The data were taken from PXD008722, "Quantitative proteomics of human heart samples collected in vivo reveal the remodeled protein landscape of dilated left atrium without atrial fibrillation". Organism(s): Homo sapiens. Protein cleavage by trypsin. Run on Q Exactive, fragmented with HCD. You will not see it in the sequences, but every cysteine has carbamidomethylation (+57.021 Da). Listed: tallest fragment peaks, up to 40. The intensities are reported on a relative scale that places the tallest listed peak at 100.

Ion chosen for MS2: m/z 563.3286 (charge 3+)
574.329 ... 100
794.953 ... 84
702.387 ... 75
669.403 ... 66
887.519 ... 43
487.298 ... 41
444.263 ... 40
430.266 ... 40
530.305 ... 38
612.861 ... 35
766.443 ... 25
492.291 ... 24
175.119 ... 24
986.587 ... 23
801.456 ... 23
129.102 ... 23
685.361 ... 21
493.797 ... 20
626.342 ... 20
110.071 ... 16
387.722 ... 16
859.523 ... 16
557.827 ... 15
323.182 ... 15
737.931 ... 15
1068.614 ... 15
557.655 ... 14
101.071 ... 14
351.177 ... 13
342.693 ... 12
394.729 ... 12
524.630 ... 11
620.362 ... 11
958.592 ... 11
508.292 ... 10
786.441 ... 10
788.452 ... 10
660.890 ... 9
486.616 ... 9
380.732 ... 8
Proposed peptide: VGGHLRPGIVQSGGVVR
Conf.: very high
Modifications: none
Formula: C73H126N26O20
Theoretical neutral mass: 1686.9642 Da
Error: -0.1 ppm
Bond coverage: 12 of 16
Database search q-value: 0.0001
Protein: Basement membrane-specific heparan sulfate proteoglycan core protein (HSPG2, P98160)
Residues: 3525-3541
Residues the ladder does not order: P7-G8, G13-V16
Explained peaks: 574.329: y(6) | 794.953: y(16)²⁺ | 702.387: y(7) | 669.403: y(13)²⁺ | 887.519: b(9) | 487.298: y(5) | 444.263: b(9)²⁺ | 530.305: y(16)³⁺ | 612.861: y(12)²⁺ | 766.443: y(15)²⁺ | 492.291: y(14)³⁺ | 175.119: y(1) | 986.587: b(10) | 801.456: y(8) | 129.102: a(2) | 685.361: y(7)-NH3 | 493.797: b(10)²⁺ | 110.071: imm. H | 387.722: b(8)²⁺ | 859.523: a(9) | 557.827: b(11)²⁺ | 323.182: a(4) | 737.931: y(14)²⁺ | 1068.614: y(11) | 557.655: prec-NH3³⁺ | 101.071: imm. Q | 351.177: b(4) | 342.693: y(7)-H2O²⁺ | 620.362: b(6) | 958.592: a(10) | 786.441: y(16)-NH3²⁺ | 660.890: y(13)-NH3²⁺